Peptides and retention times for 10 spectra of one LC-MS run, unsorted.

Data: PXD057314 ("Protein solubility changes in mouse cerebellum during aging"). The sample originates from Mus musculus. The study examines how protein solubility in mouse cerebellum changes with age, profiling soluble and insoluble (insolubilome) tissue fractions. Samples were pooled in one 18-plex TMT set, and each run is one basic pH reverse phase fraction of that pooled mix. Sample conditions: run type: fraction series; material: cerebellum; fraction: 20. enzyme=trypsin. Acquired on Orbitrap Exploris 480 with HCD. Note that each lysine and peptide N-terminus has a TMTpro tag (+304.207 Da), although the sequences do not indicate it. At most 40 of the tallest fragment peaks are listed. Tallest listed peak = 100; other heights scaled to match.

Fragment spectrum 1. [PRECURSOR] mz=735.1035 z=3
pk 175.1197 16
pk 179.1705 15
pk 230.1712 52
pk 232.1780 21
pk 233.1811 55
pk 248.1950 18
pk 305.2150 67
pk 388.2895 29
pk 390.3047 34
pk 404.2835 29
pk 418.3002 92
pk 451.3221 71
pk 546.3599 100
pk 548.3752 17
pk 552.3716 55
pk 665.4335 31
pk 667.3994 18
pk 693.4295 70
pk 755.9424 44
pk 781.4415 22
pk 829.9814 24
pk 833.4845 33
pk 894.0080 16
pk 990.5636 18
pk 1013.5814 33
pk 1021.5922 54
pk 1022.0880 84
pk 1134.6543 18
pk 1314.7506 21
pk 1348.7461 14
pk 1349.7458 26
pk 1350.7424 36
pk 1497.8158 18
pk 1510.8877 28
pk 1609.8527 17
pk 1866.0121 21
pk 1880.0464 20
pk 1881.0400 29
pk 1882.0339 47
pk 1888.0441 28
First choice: LQFPAEKNDTK
Confidence: 0.99
Runners-up: nothing close
Peak identities: b2 = 546.3599; b1 = 418.3002; y1 = 451.3221; b3 = 693.4295; cleaved tag = 305.2150; y2 = 552.3716; y8++ = 755.9424; a1 = 390.3047; a3 = 665.4335; y8 = 1510.8877; y4 = 781.4415; b6 = 990.5636; y3 = 667.3994
Elution time: 84.7 minutes

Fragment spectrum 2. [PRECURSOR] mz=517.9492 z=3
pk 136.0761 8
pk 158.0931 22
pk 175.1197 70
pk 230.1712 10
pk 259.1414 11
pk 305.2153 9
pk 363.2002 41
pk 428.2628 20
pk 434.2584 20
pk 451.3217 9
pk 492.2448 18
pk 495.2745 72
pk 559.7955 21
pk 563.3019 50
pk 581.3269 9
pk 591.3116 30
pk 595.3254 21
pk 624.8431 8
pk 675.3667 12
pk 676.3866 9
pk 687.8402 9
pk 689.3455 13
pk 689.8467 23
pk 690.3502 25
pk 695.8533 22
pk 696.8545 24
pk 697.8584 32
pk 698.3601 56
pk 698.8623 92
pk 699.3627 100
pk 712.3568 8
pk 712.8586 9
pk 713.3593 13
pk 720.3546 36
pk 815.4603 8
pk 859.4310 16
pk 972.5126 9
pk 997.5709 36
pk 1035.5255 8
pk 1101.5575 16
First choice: EELREVESTR
Confidence: 0.99
Runners-up: nothing close
Peak identities: y8++ = 495.2745; y1 = 175.1197; b2 = 563.3019; y3 = 363.2002; y6 = 720.3546; y5 = 591.3116; y1-NH3 = 158.0931; y9++ = 559.7955; b7++ = 595.3254; b1 = 434.2584; y4 = 492.2448; y7-NH3 = 859.4310; y9-NH3 = 1101.5575; y2-NH3 = 259.1414; y8-NH3 = 972.5126; cleaved tag = 305.2153; b3 = 676.3866; b4-NH3 = 815.4603
Elution time: 43.5 minutes

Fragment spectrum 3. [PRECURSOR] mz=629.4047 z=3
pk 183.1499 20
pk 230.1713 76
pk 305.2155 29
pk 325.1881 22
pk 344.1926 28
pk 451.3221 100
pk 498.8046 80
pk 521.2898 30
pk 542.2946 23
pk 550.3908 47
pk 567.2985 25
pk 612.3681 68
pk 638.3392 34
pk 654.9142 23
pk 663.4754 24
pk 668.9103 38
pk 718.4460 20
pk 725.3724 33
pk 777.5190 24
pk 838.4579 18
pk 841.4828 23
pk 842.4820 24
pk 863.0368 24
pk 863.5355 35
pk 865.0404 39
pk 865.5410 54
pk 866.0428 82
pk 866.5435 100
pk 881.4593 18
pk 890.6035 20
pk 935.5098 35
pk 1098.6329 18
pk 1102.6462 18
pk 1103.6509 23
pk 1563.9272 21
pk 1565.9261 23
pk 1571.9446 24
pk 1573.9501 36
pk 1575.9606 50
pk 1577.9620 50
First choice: SKGDINLVK
Confidence: 0.99
Runners-up: nothing close
Peak identities: y1 = 451.3221; b4++ = 498.8046; b6++ = 612.3681; y2 = 550.3908; b7++ = 668.9103; cleaved tag = 305.2155; y4 = 777.5190; y3 = 663.4754; y5 = 890.6035; b8++ = 718.4460
Likely interfering peptide: MMLSGGAPLSPQTHR [z=3] - b2 = 567.2985; y5 = 638.3392; y6 = 725.3724; y7 = 838.4579; b6 = 881.4593; y8 = 935.5098
Elution time: 77.5 minutes

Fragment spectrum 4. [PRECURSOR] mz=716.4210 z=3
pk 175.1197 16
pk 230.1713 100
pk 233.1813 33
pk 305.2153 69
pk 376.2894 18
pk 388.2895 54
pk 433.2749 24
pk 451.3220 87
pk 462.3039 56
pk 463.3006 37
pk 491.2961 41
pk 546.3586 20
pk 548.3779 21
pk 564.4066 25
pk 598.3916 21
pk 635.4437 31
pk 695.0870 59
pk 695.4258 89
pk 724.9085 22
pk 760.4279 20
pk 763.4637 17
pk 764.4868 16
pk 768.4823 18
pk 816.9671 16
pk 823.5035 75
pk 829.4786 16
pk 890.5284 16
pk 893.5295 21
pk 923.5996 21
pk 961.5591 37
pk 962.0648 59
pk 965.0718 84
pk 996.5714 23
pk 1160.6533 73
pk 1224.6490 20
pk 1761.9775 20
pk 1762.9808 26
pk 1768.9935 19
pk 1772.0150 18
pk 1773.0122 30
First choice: WKPM(+15.99)SEEAIK
Confidence: 0.99
Runners-up: nothing close
Peak identities: prec-CH4SO+++ M+1 = 695.4258; y1 = 451.3220; y8-CH4SO = 1160.6533; cleaved tag = 305.2153; prec-CH4SO+++ = 695.0870; b2++ = 462.3039; b1 = 491.2961; a1 = 463.3006; y3 = 635.4437; y2 = 564.4066; y5 = 893.5295; b2 = 923.5996; y8 = 1224.6490; y4 = 764.4868
Elution time: 80.4 minutes

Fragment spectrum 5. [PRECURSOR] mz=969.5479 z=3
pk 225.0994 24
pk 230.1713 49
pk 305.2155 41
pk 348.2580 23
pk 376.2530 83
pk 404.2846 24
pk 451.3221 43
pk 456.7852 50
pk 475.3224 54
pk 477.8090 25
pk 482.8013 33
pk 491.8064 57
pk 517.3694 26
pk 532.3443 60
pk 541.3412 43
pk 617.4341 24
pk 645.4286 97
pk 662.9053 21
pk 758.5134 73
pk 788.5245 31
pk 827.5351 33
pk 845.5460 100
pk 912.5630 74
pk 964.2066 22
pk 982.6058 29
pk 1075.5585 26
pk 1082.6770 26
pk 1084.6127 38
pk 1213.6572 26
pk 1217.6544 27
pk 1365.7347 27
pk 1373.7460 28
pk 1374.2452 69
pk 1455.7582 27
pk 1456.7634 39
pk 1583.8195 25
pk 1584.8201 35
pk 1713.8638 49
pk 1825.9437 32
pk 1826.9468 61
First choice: AVGLISHVLEQNQEGDAAYRK
Confidence: 0.90
Runners-up: nothing close
Peak identities: b6 = 845.5460; b4 = 645.4286; b1 = 376.2530; y5 = 912.5630; b5 = 758.5134; y13 M+1 = 1826.9468; b3 = 532.3443; b7++ = 491.8064; b2 = 475.3224; y5++ = 456.7852; y1 = 451.3221; b8++ = 541.3412; cleaved tag = 305.2155; y10 M+1 = 1456.7634; y7 = 1084.6127; y11 M+1 = 1584.8201; b6-H2O = 827.5351; b7-H2O++ = 482.8013; y13 = 1825.9437; b7 = 982.6058; y10 = 1455.7582; y8 = 1213.6572; y11 = 1583.8195; a4 = 617.4341; int. SH = 225.0994; a1 = 348.2580
Elution time: 90.4 minutes

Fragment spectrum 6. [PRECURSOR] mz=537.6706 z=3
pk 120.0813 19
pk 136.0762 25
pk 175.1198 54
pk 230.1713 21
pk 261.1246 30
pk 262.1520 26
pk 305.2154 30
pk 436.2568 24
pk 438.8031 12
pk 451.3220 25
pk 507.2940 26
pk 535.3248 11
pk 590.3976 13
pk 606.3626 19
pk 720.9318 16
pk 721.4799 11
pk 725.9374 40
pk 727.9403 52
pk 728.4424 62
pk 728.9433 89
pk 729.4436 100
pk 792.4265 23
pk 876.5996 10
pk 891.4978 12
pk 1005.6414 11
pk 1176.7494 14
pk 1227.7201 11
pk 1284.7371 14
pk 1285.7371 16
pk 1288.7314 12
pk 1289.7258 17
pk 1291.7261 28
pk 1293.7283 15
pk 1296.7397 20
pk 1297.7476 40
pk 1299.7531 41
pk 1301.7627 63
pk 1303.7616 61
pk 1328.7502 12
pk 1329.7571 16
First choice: MAVEGVLKR
Confidence: 0.99
Runners-up: nothing close
Peak identities: y1 = 175.1198; cleaved tag = 305.2154; b2 = 507.2940; b1 = 436.2568; b5 = 792.4265; b3 = 606.3626; y2-NH3 = 590.3976; b6 = 891.4978; y5++ = 438.8031; y6 = 1005.6414; y5 = 876.5996
Elution time: 79.6 minutes

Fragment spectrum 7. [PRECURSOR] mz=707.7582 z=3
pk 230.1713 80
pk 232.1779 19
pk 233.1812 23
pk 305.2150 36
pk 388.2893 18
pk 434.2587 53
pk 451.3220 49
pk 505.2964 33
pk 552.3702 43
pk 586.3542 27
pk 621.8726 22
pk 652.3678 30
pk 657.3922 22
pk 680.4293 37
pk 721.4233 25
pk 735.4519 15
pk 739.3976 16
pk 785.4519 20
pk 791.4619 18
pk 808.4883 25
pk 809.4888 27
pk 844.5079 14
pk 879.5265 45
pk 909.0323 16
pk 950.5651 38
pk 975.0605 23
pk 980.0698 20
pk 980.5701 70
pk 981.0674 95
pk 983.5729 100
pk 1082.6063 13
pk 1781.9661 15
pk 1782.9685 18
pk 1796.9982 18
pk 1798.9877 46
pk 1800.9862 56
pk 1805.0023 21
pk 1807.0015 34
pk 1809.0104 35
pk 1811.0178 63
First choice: EAFSKAAQQTK
Confidence: 0.99
Runners-up: nothing close
Peak identities: b1 = 434.2587; y1 = 451.3220; y5 = 879.5265; y2 = 552.3702; y6 = 950.5651; y3 = 680.4293; cleaved tag = 305.2150; b2 = 505.2964; b3 = 652.3678; b5++ = 586.3542; b8++ = 721.4233; y4 = 808.4883; b6++ = 621.8726; b7++ = 657.3922; b9++ = 785.4519; y4-NH3 = 791.4619; b4 = 739.3976; y8++ = 735.4519; y10++ = 844.5079
Elution time: 57.7 minutes

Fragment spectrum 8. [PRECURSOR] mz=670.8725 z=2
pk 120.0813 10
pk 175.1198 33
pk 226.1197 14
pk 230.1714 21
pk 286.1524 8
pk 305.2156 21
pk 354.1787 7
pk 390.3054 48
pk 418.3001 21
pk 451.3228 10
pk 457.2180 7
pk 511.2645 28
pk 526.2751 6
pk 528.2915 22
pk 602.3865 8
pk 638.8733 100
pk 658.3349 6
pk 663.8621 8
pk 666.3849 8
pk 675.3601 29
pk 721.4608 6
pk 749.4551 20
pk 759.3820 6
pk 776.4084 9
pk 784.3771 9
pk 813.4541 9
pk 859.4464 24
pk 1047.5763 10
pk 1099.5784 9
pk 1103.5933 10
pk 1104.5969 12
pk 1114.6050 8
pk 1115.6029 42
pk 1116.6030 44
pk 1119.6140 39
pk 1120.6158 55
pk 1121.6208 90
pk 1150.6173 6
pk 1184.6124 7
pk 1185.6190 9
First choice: IM(+15.99)TFPQQR
Confidence: 0.99
Runners-up: nothing close
Peak identities: prec-CH4SO++ = 638.8733; a1 = 390.3054; y1 = 175.1198; y5 = 675.3601; y4-NH3 = 511.2645; y7-CH4SO = 859.4464; y4 = 528.2915; b1 = 418.3001; cleaved tag = 305.2156; b4-CH4SO = 749.4551; immonium F = 120.0813; b4 = 813.4541; y6 = 776.4084; b3 = 666.3849; b3-CH4SO = 602.3865; y2-NH3 = 286.1524; int. PQQ = 354.1787; y5-NH3 = 658.3349; y6-NH3 = 759.3820
Elution time: 81.2 minutes

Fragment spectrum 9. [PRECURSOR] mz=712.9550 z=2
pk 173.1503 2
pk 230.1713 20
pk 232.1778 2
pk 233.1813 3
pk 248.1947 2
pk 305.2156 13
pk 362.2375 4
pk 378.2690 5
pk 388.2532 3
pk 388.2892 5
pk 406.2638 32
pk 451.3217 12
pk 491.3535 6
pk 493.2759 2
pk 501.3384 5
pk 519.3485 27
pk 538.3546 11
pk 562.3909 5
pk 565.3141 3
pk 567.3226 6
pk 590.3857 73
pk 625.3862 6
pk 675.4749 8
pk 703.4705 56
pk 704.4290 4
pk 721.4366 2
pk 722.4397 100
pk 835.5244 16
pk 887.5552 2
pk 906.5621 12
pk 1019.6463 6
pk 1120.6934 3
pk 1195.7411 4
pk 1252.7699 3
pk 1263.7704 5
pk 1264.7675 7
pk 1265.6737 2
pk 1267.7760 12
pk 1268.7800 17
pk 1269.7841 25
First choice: TIALPSSK
Confidence: 0.99
Runners-up: nothing close
Peak identities: y4 = 722.4397; b3 = 590.3857; b4 = 703.4705; b1 = 406.2638; b2 = 519.3485; y5 = 835.5244; cleaved tag = 305.2156; y6 = 906.5621; y1 = 451.3217; y2 = 538.3546; a4 = 675.4749; y7 = 1019.6463; y3 = 625.3862; a2 = 491.3535; a3 = 562.3909; a1 = 378.2690; b2-H2O = 501.3384; y4-H2O = 704.4290; b6 = 887.5552
Elution time: 83.9 minutes

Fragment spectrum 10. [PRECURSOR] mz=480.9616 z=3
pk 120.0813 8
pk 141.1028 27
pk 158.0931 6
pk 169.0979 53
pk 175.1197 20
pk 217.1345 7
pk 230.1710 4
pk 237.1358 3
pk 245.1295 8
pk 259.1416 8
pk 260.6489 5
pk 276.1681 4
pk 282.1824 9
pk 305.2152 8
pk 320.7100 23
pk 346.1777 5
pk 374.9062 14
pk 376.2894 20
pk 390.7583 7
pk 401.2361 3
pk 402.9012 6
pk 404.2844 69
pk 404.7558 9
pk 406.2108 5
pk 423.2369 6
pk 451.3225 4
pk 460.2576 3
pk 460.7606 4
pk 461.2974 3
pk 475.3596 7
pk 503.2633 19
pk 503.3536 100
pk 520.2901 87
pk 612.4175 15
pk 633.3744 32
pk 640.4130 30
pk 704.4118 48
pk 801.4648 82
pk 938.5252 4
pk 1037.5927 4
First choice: VVHPALPFTR
Confidence: 0.99
Runners-up: nothing close
Peak identities: b2 = 503.3536; y4 = 520.2901; y7 = 801.4648; b1 = 404.2844; int. PA = 169.0979; y6 = 704.4118; y5 = 633.3744; b3 = 640.4130; int. PA-CO = 141.1028; b3++ = 320.7100; y1 = 175.1197; a1 = 376.2894; y4-NH3 = 503.2633; a3 = 612.4175; int. PAL = 282.1824; b5++ = 404.7558; cleaved tag = 305.2152; y2-NH3 = 259.1416; immonium F = 120.0813; int. PF = 245.1295; int. PF-CO = 217.1345; a2 = 475.3596; y3 = 423.2369; y1-NH3 = 158.0931; int. PFT = 346.1777; y4++ = 260.6489; y3-NH3 = 406.2108; y8 = 938.5252; y2 = 276.1681; y8-H2O++ = 460.7606; y9 = 1037.5927; b6++ = 461.2974; int. VH = 237.1358; y7++ = 401.2361
Elution time: 85.9 minutes